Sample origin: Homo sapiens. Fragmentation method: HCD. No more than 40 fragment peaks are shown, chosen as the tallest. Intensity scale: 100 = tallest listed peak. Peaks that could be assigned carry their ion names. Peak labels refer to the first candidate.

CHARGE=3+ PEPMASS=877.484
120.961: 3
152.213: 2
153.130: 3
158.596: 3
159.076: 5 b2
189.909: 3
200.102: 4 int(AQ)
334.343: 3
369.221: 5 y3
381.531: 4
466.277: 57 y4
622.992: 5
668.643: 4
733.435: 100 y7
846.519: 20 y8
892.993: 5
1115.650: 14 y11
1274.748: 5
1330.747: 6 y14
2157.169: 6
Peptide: SAAQLLDTHLHIGTGPTALPAVPPPR, probability 0.90
Modifications: none
Elemental formula: C118H192N34O34
Monoisotopic mass: 2629.4340 Da
Protein: Serine/threonine-protein kinase SIK1 (SIK1, P57059)
Location: 723-748
Protein's organism: Homo sapiens
Order not fixed by the main ion series: S1-A2, A3-I12, G13-G15, P16-A18, P20-V22, P24-R26